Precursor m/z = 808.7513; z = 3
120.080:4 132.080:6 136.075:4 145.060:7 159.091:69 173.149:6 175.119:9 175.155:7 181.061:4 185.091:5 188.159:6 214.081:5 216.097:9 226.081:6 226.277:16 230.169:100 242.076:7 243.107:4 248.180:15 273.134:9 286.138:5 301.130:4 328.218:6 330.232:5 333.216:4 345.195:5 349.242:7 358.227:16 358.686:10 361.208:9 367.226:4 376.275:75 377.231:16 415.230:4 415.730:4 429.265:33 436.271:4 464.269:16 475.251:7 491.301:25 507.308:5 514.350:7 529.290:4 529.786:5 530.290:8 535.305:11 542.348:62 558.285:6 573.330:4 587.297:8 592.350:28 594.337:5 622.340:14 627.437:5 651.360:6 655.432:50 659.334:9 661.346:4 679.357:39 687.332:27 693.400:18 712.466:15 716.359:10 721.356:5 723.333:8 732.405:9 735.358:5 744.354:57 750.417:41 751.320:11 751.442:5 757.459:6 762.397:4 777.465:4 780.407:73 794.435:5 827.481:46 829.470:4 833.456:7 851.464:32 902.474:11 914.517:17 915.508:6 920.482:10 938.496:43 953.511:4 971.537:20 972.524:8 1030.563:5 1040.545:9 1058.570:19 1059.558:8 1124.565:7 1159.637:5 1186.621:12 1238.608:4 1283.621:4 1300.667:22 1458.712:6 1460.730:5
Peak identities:
y1	376.275
y2	491.301
y3	592.350
y4	693.400
y5	750.417
y6	851.464
y7	938.496
y8	1124.565
y9	1238.608
b1	358.227
b2	429.265
b3	542.348
b4	655.432
b6	827.481
b7	914.517
b8	971.537
b9	1058.570
b10	1186.621
b11	1300.667
y5-H2O	732.405
y6-H2O	833.456
y7-H2O	920.482
b9-H2O	1040.545
a1	330.232
a3	514.350
a4	627.437
int. SG	145.060
int. SQ	216.097
int. QN	243.107
int. NW-CO	273.134
int. LGD	286.138
int. NW	301.130
Imm-W	159.091
tag ion	230.169
First choice: [TMT6plex]-QALLGDSGSQNWSTGTTDK[TMT6plex] (prob. 99%)
Theoretical neutral mass: 2423.2334 Da | Mass error: -0.6 ppm | Intensity explained: 57% | Taxon: Homo sapiens | Observed mass: 2423.232 Da | Order not fixed by the main ion series: G5-D6

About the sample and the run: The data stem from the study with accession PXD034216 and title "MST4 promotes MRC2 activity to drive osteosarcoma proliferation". Species of origin: Homo sapiens. Recorded for this sample: strain: SaOS-2; material: osteosarcoma cells; tmt mix: MST4 overexpression and empty vector control, three replicates each. The proteins underwent trypsin digestion. Setup: Orbitrap Fusion, HCD.